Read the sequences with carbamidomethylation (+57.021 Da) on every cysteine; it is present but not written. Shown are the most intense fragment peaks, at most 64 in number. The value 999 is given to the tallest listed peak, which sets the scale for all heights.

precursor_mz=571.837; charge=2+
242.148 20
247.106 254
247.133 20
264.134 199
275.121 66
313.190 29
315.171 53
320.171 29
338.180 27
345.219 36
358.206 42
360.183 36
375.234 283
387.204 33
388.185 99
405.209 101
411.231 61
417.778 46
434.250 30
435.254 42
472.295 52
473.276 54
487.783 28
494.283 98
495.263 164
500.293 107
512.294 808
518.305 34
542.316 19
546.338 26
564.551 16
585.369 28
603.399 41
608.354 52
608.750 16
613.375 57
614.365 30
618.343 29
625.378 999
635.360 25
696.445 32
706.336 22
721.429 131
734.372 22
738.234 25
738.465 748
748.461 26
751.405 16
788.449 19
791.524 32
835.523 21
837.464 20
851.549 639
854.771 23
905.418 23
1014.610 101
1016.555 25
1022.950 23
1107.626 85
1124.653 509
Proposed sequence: QYLLLHSLR
Assignment confidence: 99%
Also possible: n/a
Mods: none | Formula: C53H87N15O13 | Intensity explained: 72% | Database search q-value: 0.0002 | Protein: Cullin-associated NEDD8-dissociated protein 2 (CAND2, O75155) | Location: 911-919 | Precursor neutral mass: 1141.659 Da
Ion assignments: a2 (264.134); y5++ (313.190); internal LHS-H2O (320.171); internal LHS (338.180); y3-NH3 (358.206); y3 (375.234); b3-H2O (387.204); b3-NH3 (388.185); b3 (405.209); y4-H2O (494.283); y4-NH3 (495.263); b4-H2O (500.293); y4 (512.294); b4 (518.305); y5-NH3 (608.354); b5-H2O (613.375); b5-NH3 (614.365); y5 (625.378); y6-NH3 (721.429); y6 (738.465); b6-NH3 (751.405); b7-H2O (837.464); y7 (851.549); y8 (1014.610)

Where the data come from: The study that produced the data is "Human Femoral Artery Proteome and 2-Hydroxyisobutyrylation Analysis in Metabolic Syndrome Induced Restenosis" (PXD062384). Organism(s): Homo sapiens. Proteolysis: trypsin. Data were collected on timsTOF Pro. Processing: isotope clusters collapsed and converted to charge 1; other peaks left as measured.